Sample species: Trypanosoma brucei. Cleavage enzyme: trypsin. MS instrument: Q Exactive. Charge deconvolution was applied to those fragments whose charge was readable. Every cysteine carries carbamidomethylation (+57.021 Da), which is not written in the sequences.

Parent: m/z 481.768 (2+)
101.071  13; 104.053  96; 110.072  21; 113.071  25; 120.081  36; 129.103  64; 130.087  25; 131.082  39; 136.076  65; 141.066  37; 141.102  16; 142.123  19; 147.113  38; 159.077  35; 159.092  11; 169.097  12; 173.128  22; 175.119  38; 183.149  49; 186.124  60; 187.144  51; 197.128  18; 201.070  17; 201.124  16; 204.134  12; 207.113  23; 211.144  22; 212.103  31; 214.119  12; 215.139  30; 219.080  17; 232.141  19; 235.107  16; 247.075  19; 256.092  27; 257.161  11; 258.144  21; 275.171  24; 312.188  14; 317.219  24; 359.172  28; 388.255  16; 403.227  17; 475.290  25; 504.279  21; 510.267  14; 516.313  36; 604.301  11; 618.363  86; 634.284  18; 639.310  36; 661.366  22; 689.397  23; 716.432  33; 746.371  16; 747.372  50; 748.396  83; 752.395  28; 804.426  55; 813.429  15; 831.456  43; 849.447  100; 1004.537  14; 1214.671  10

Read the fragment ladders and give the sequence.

Precursor m/z 481.768, charge 2+, neutral mass 961.521 Da.

y ladder (C-terminus first), start = water + proton (19.018):
y1 147.113: +128.095 = K
y2 275.171: +128.058 = Q
y3 388.255: +113.084 = L/I
y4 475.290: +87.035 = S
y5 661.366: +186.076 = W
y6 748.396: +87.030 = S
y7 849.447: +101.051 = T
From the final y ion to the full peptide (MH+): 113.08 = L/I

The sequence assigned to this spectrum is ITSWSLQK, and its computed mass is 961.523 Da. The masses do not tell L from I, so that choice is not read from the ladders.

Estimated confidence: firm
Fragment matches: Q immonium at 101.07, y1-H2O+ at 129.10, y1-NH3+ at 130.09, y1+ at 147.11, W immonium at 159.09, a2+ at 187.14, b2-H2O+ at 197.13, b2+ at 215.14, y2-H2O+ at 257.16, y2-NH3+ at 258.14, y2+ at 275.17, y3+ at 388.26, y4+ at 475.29, y5+ at 661.37, y6+ at 748.40, y7+ at 849.45